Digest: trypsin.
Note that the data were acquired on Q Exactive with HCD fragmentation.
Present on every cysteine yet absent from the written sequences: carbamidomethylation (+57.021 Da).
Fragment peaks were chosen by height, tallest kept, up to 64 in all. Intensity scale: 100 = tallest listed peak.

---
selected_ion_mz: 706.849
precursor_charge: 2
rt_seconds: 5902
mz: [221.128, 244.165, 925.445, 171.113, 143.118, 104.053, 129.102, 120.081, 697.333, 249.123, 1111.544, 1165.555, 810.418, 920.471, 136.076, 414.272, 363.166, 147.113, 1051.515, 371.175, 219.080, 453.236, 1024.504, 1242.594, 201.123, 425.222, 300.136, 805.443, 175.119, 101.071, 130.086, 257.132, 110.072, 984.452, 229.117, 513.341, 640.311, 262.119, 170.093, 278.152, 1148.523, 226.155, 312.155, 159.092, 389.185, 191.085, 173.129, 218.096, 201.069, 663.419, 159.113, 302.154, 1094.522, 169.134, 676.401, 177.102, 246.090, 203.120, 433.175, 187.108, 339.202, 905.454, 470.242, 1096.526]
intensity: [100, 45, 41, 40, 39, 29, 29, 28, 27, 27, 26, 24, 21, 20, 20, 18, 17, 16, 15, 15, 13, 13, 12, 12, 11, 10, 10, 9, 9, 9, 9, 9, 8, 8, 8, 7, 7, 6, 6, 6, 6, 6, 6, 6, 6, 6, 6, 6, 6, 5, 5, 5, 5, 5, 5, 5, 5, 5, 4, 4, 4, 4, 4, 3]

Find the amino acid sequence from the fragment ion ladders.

The neutral mass is 1411.683 Da for the 2+ precursor at m/z 706.849.

y series | from C-terminus | start H2O + H+ (19.018):
y1 147.113: +128.095 = K
y2 278.152: +131.039 = M
y3 425.222: +147.070 = F
y5 640.311: +215.089 = a mass that would fit N + T, or Q + S
y6 697.333: +57.022 = G
y7 810.418: +113.085 = L/I
y8 925.445: +115.027 = D
y9 1024.504: +99.059 = V
y10 1111.544: +87.040 = S
y11 1242.594: +131.050 = M
Between the last y ion and the whole peptide (MH+): 170.10 = a mass that would fit A + V, or G + L/I

Here is the b series, read from the N-terminus and starting from a proton (1.007):
b2 171.113: +170.106 = a mass that would fit A + V, or G + L/I
b3 302.154: +131.041 = M
b4 389.185: +87.031 = S

Putting the steps together: [170.106 Da]MSVDLG[215.089 Da]FMK. This is not a full sequence. L is written for L/I.

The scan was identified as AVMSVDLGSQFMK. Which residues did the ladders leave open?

170.106 = AV (calculated 170.106)
215.089 = SQ (calculated 215.091)
Whole peptide: calculated 1411.684 Da, measured 1411.683.

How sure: confident, 99%
Labelled peaks: {"925.445": "y8", "171.113": "b2", "143.118": "a2", "104.053": "imm M", "129.102": "y1-18", "120.081": "imm F", "697.333": "y6", "1111.544": "y10", "810.418": "y7", "363.166": "SQF internal", "147.113": "y1", "371.175": "b4-18", "1024.504": "y9", "1242.594": "y11", "425.222": "y3", "101.071": "imm Q", "130.086": "y1-17", "640.311": "y5", "278.152": "y2", "389.185": "b4", "302.154": "b3", "1094.522": "y10-17", "433.175": "MSVD internal", "470.242": "b5-18"}